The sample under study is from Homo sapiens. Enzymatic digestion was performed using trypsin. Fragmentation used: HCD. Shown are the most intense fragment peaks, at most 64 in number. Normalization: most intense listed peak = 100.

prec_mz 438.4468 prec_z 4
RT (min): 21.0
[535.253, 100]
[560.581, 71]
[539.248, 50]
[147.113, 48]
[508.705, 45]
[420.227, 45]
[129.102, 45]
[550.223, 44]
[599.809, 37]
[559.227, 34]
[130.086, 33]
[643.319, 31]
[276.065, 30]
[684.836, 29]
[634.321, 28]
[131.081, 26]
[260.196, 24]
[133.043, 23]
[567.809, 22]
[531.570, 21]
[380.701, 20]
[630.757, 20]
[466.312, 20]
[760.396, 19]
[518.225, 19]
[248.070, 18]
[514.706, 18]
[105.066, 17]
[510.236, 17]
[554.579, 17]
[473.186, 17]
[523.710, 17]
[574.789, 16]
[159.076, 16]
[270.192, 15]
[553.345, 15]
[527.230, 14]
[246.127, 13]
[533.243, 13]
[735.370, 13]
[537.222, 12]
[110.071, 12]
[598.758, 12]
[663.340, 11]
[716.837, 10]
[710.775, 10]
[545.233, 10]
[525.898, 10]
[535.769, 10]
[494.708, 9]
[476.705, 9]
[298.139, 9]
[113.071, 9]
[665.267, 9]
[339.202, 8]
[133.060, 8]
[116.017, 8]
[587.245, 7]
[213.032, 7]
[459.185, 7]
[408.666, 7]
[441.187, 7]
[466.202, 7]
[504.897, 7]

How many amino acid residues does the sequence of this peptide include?
14 residues long.

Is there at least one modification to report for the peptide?
Yes, record carbamidomethylation on C3, oxidation on M4 and carbamidomethylation on C12.

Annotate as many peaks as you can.
y1 = 147.113, y2 = 260.196, y3 = 420.227, y4 = 535.253, y5 = 634.321, y6 = 735.370, y9^2 = 574.789, y10^2 = 643.319, y11^2 = 716.837, y12^3 = 531.570, y13^3 = 560.581, b2 = 159.076, b8^2 = 508.705, b9^2 = 559.227, y1-18 = 129.102, y1-17 = 130.086, y4-17 = 518.225, y11-64^2 = 684.836, b9-18^2 = 550.223, a2 = 131.081, internal-SC(+57.02) = 248.070, internal-DC(+57.02) = 276.065, immonium H = 110.071, immonium C(cam) = 133.043

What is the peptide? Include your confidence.
1. ASC(+57.02)M(+15.99)HRQETVDC(+57.02)LK (high)

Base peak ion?
What appears at m/z 535.253 is y4, namely the last 4 residues (DCLK), charge 1+.